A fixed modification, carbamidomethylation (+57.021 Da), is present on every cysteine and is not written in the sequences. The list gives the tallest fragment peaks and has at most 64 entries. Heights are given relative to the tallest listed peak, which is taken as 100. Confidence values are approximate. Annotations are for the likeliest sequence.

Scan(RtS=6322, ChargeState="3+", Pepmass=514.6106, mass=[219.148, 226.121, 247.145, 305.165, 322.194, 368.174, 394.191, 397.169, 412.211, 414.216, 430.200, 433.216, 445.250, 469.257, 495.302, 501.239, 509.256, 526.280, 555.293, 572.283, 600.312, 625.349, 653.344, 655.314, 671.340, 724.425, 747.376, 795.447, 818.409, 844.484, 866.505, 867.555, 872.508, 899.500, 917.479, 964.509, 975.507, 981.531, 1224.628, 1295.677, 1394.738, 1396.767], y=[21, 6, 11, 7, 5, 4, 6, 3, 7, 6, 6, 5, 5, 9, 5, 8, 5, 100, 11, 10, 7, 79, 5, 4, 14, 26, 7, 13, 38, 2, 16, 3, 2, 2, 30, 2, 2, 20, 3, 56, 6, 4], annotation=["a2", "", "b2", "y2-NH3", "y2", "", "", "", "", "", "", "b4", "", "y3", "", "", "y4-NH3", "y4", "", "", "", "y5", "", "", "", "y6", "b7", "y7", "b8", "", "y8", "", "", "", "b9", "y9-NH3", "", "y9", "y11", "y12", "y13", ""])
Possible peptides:
1) FVADKDAAVVGFFR, probability 0.99
PTMs: none; Precursor mass error: +4.0 ppm; Intensity explained: 79%; Cleavages seen: 12 of 13; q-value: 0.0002; Protein: Protein disulfide-isomerase (pdia3.S, Q7ZWU3); Measured neutral mass: 1540.810 Da

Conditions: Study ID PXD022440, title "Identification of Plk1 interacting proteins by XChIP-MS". organism=Xenopus laevis. Sample details: material: chromatin immunoprecipitate from sperm nuclei replicated in egg extract; extract: formaldehyde cross-linked chromatin immunoprecipitation, in-gel tryptic digest. Digestion: trypsin. Analysis was carried out on TripleTOF 4600.